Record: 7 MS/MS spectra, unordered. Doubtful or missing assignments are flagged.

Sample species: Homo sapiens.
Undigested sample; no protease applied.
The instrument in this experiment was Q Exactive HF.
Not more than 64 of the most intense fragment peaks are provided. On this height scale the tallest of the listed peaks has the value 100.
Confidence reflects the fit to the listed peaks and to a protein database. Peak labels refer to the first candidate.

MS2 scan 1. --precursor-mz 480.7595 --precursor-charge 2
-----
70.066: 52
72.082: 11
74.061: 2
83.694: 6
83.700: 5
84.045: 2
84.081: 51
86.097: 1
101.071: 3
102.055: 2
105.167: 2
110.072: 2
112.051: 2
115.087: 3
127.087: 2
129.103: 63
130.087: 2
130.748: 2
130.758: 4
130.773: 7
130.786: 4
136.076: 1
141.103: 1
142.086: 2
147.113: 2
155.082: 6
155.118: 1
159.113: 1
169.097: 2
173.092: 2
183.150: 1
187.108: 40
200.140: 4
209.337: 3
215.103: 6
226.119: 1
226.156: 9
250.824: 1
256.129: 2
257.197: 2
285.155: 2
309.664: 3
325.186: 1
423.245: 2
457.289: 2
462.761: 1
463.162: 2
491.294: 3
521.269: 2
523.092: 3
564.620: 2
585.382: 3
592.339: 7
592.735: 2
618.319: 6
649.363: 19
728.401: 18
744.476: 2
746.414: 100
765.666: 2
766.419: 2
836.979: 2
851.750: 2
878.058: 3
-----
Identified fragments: {"70.066": "imm P", "72.082": "imm V", "74.061": "imm T", "84.081": "imm K-NH3", "127.087": "PG-CO internal", "129.103": "y1-H2O", "130.087": "y1-NH3", "147.113": "y1", "155.082": "PG internal", "187.108": "a2", "215.103": "b2", "256.129": "PGT internal", "325.186": "y6²⁺", "423.245": "y8²⁺", "491.294": "y4", "592.339": "y5", "649.363": "y6", "728.401": "y7-H2O", "746.414": "y7"}
Best candidate: DVPGTSTRK, firm
Modifications: none; Mass error: +0.9 ppm; Share of listed intensity explained: 77%; Protein's organism: Homo sapiens

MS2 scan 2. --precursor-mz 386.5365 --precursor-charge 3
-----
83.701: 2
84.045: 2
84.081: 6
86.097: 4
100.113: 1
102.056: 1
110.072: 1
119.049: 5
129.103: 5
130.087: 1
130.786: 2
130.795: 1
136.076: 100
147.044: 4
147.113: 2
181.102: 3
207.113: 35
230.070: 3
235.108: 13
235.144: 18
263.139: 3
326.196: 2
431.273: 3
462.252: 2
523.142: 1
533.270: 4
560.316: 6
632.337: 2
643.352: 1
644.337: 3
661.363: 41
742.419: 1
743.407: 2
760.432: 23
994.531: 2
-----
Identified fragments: {"84.045": "imm E-H2O", "84.081": "imm K-NH3", "102.056": "imm E", "129.103": "y1-H2O", "130.087": "y1-NH3", "136.076": "imm Y", "147.113": "y1", "207.113": "a2", "235.108": "b2", "235.144": "YV-CO internal", "263.139": "YV internal", "431.273": "y3", "462.252": "y7²⁺", "560.316": "y4", "643.352": "y5-H2O", "644.337": "y5-NH3", "661.363": "y5", "742.419": "y6-H2O", "743.407": "y6-NH3", "760.432": "y6", "994.531": "y8"}
Best candidate: YAYVTERQK, firm
Modifications: none; Mass error: -0.0 ppm; Share of listed intensity explained: 88%; Protein's organism: Homo sapiens

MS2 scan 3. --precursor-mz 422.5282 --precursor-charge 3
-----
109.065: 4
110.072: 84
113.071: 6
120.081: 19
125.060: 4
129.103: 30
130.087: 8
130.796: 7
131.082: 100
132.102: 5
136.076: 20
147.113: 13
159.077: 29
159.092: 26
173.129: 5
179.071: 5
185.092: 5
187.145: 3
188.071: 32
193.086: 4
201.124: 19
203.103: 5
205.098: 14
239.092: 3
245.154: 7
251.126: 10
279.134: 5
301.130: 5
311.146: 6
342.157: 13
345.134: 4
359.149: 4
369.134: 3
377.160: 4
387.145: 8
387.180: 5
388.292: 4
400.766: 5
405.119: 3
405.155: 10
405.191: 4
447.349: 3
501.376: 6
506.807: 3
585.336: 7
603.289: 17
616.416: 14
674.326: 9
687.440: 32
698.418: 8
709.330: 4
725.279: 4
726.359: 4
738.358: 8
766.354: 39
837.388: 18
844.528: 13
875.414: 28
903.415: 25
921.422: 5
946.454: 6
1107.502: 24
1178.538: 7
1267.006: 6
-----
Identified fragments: {"110.072": "imm H", "131.082": "a2", "136.076": "imm Y", "159.077": "b2", "159.092": "imm W", "205.098": "y1", "342.157": "y2", "709.330": "PRYEY internal", "1107.502": "y8", "1178.538": "y9"}
Best candidate: SAGPRYEYHW, good
Modifications: none; Mass error: +0.2 ppm; Share of listed intensity explained: 38%; Protein's organism: Homo sapiens

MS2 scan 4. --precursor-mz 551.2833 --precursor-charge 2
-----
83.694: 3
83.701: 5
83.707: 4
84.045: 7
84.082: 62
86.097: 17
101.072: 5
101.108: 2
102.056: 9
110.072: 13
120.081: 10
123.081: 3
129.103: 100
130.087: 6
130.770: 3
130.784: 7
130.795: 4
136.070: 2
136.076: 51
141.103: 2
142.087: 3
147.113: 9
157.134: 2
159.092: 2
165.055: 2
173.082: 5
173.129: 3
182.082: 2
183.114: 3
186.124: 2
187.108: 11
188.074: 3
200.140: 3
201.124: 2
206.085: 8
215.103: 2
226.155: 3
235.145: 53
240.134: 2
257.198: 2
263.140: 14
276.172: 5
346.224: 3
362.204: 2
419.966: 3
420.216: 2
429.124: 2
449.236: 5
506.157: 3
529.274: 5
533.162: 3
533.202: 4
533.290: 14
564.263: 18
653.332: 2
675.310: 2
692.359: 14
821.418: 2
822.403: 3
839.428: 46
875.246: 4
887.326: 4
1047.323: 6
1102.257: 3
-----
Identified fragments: {"84.045": "imm Q-NH3", "84.082": "imm K-NH3", "101.072": "imm Q", "101.108": "imm K", "120.081": "imm F", "129.103": "y1-H2O", "130.087": "y1-NH3", "136.076": "imm Y", "147.113": "y1", "235.145": "a2", "263.140": "b2", "362.204": "y3", "420.216": "y7²⁺", "449.236": "y4", "564.263": "y5", "653.332": "b5", "692.359": "y6", "821.418": "y7-H2O", "822.403": "y7-NH3", "839.428": "y7"}
Best candidate: YVFKDSSQK, firm
Modifications: none; Mass error: +1.7 ppm; Share of listed intensity explained: 68%; Protein's organism: Homo sapiens

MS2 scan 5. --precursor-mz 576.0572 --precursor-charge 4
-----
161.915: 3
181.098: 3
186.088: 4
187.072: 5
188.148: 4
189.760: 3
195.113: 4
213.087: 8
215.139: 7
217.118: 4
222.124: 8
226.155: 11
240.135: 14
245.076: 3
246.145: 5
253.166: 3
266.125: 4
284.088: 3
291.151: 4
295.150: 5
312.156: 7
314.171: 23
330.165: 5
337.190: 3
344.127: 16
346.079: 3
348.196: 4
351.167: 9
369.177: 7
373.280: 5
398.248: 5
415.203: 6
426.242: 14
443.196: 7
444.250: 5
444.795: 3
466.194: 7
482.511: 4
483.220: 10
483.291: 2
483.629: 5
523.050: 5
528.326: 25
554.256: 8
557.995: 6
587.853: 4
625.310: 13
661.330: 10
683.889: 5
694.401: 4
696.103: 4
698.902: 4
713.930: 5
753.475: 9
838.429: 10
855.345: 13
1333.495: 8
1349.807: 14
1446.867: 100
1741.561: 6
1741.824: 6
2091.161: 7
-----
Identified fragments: {"186.088": "NA internal", "187.072": "GE internal", "213.087": "DP internal", "222.124": "b2-H2O", "226.155": "PK internal", "240.135": "b2", "245.076": "ED internal", "351.167": "b3-H2O", "369.177": "b3", "398.248": "GLAR internal", "466.194": "b4-NH3", "483.220": "b4", "528.326": "y4", "554.256": "b5", "753.475": "y6", "855.345": "b8", "1349.807": "y12", "1446.867": "y13"}
Best candidate: (pyro)-QKENAGEDPGLARQAPKPRKQ, good
Modifications: cyclisation to pyroglutamate on the N-terminus; Mass error: +0.5 ppm; Share of listed intensity explained: 50%; Protein's organism: Homo sapiens

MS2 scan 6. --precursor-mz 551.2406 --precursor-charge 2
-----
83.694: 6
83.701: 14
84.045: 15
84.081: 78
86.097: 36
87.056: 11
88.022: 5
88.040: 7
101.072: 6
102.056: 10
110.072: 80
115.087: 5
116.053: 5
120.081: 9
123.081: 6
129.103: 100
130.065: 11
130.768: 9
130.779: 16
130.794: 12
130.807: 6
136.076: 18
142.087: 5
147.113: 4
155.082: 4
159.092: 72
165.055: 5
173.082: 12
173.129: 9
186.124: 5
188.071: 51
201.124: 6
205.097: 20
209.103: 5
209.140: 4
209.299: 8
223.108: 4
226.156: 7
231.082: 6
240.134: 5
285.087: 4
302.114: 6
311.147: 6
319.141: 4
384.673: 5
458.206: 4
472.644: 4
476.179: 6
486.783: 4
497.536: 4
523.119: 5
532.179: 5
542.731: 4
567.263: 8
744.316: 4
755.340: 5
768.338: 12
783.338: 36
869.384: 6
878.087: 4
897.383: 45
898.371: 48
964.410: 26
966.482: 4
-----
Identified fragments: {"84.045": "imm E-H2O", "87.056": "imm N", "88.040": "imm D", "102.056": "imm E", "110.072": "imm H", "159.092": "imm W", "205.097": "y1", "209.103": "b2", "302.114": "y2-NH3", "319.141": "y2", "542.731": "parent-NH3²⁺", "567.263": "b5", "755.340": "a7", "783.338": "b7", "869.384": "a8", "897.383": "b8", "964.410": "y8"}
Best candidate: HARSDSENW, good
Modifications: none; Mass error: +2.8 ppm; Share of listed intensity explained: 38%; Protein's organism: Homo sapiens

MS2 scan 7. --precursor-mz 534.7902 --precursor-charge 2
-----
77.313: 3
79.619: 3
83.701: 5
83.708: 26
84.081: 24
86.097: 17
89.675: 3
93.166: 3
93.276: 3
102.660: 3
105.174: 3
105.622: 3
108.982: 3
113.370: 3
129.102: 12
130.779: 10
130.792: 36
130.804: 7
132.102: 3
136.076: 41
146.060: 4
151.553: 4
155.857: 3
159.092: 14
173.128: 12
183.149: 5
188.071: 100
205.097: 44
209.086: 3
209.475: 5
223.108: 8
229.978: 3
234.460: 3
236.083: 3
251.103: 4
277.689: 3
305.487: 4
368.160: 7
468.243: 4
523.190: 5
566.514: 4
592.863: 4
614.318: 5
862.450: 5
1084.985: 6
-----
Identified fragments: no assignments
Best candidate: no confident match